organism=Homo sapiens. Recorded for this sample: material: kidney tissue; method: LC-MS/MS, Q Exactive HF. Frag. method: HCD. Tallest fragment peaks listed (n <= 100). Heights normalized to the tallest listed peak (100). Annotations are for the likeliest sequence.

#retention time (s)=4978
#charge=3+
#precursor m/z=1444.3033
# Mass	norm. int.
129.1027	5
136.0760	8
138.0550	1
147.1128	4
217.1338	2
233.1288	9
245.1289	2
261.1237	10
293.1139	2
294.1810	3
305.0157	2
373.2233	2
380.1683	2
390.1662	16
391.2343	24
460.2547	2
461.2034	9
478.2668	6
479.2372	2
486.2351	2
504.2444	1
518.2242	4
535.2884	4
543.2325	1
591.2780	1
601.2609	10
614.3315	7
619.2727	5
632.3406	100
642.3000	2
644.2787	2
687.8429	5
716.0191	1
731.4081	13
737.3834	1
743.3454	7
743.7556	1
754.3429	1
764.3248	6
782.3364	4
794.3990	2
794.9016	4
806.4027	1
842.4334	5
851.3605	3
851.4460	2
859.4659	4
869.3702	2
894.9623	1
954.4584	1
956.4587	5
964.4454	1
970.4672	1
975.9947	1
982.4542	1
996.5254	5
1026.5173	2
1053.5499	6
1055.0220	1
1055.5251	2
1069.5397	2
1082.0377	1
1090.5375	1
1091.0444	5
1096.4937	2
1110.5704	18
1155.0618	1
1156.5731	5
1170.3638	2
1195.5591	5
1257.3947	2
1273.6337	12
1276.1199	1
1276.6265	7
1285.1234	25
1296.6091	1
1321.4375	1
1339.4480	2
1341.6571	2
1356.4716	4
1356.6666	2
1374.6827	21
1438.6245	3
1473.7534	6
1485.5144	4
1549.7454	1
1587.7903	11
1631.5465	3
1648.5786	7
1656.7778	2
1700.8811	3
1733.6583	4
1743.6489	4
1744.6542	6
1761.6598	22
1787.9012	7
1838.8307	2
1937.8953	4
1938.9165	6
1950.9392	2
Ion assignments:
- 147.1128: y1 +K
- 294.1810: y2 +F
- 391.2343: y3 +P
- 478.2668: y4 +S
- 535.2884: y5 +G
- 632.3406: y6 +P
- 731.4081: y7 +V
- 859.4659: y8 +Q
- 996.5254: y9 +H
- 1053.5499: y10 +G
- 1110.5704: y11 +G
- 1273.6337: y12 +Y
- 1374.6827: y13 +T
- 687.8429: y13 2+
- 1473.7534: y14 +V
- 737.3834: y14 2+
- 1587.7903: y15 +N
- 794.3990: y15 2+
- 1700.8811: y16 +L
- 1787.9012: y17 +S
- 975.9947: y18 2+ +Y
- 1026.5173: y19 2+ +T
- 1055.0220: y20 2+ +G
- 1090.5375: y21 2+ +A
- 1155.0618: y22 2+ +E
- 1285.1234: y24 2+ +PY
- 1341.6571: y25 2+ +I
- 129.1027: y1-H2O
- 373.2233: y3-H2O
- 460.2547: y4-H2O
- 614.3315: y6-H2O
- 842.4334: y8-NH3
- 1356.6666: y13-H2O
- 1082.0377: y21-NH3 2+
- 1276.1199: y24-H2O 2+
- 1744.6542: b15-H2O
- 1438.6245: precursor-NH3 3+
- 217.1338: internal-PF-CO
- 233.1288: internal-PY-CO
- 245.1289: internal-PF
- 261.1237: internal-PY
- 293.1139: internal-EY
- 380.1683: internal-GGHQ
- 390.1662: internal-PYE
- 461.2034: internal-PYEA
- 486.2351: internal-PGSPF
- 518.2242: internal-PYEAG
- 619.2727: internal-PYEAGT
- 136.0760: Y immonium
- 1055.5251: y20 2+ isotope
Match: SC[Carbamidomethyl]M[Oxidation]DNKDGSC[Carbamidomethyl]SVEYIPYEAGTYSLNVTYGGHQVPGSPFK (very strong, 99%)
Modifications: carbamidomethylation on C2, oxidation on M3 and carbamidomethylation on C10
Chemical formula: C187H276N48O65S3
Theoretical neutral mass: 4329.8929 Da
Error: -1.1 ppm
Protein: Filamin-A (FLNA, P21333)
Species: Homo sapiens
Neutral mass: 4329.888 Da
Residues the ladder does not order: S1-Y14, P16-Y17